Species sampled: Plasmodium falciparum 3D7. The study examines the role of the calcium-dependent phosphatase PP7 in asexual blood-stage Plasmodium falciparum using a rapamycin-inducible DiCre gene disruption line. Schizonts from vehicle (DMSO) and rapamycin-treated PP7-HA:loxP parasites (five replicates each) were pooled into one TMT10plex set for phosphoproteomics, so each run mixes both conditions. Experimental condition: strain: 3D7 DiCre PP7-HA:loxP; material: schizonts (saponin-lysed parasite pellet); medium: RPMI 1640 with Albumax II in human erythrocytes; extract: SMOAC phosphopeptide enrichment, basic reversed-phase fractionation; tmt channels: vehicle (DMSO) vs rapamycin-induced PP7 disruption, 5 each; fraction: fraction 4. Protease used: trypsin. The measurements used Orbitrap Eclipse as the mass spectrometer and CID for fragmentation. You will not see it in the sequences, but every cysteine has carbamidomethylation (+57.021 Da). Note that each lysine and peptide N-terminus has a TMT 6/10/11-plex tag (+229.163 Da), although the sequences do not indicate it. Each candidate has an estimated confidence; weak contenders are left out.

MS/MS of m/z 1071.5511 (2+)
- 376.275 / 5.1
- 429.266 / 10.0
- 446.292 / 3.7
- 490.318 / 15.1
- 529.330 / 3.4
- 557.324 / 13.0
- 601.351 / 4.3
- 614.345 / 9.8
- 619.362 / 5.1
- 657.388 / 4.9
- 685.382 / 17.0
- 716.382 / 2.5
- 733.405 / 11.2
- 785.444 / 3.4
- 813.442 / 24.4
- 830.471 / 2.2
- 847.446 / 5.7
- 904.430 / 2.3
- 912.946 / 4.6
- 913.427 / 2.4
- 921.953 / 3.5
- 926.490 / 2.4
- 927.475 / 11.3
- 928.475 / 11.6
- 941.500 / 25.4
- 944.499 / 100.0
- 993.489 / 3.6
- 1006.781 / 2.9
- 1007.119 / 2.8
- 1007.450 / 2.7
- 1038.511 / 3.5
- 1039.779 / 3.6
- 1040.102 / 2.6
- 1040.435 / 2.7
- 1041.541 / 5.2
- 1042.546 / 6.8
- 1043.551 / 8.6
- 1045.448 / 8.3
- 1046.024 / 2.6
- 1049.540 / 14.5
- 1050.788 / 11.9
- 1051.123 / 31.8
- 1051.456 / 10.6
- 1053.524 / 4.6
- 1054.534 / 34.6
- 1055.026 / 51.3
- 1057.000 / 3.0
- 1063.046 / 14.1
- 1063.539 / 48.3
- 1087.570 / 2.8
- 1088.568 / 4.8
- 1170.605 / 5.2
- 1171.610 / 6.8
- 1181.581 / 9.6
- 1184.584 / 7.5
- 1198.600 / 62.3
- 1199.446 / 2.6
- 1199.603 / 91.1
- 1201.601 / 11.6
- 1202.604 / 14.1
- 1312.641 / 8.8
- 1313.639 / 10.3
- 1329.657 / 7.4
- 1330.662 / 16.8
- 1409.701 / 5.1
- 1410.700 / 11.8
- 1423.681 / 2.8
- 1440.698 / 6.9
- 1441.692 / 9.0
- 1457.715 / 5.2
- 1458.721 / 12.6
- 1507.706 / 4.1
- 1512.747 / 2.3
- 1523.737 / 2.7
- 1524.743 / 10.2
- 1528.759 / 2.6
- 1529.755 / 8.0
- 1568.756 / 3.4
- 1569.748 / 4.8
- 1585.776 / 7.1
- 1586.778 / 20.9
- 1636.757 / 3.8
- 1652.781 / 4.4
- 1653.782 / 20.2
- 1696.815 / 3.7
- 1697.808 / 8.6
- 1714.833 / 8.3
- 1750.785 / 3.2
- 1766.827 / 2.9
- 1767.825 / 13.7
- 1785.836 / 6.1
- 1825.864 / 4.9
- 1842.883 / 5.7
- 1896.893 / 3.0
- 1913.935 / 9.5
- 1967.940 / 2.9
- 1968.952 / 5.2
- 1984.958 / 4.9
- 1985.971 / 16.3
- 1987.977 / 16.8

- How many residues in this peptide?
  The peptide has 15 residues.

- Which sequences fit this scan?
  AQQGAQQEQPNNENK 99%

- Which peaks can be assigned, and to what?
  y1 376.275
y2 490.318
y3 619.362
y4 733.405
y5 847.446
y6 944.499
y8 1201.601
y9 1329.657
y10 1457.715
y11 1528.759
y12 1585.776
b2 429.266
b3 557.324
b4 614.345
b5 685.382
b6 813.442
b7 941.500
b9 1198.600
b11 1409.701
b12 1523.737
b13 1652.781
b14 1766.827
y3-18 601.351
y4-17 716.382
y6-18 926.490
y6-17 927.475
y8-17 1184.584
y9-17 1312.641
y10-17 1440.698
y12-17 1568.756
y13-17 1696.815
b8-17 1053.524
b9-17 1181.581
a3 529.330
a5 657.388
a6 785.444
a9 1170.605
precursor-17^2 1063.046
y6-17+i 928.475
a9+i 1171.610
b9+i 1199.603
y8+i 1202.604
y9-17+i 1313.639
y10-17+i 1441.692
y12-17+i 1569.748

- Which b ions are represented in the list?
  b2, b3, b4, b5, b6, b7, b9, b11, b12, b13 and b14.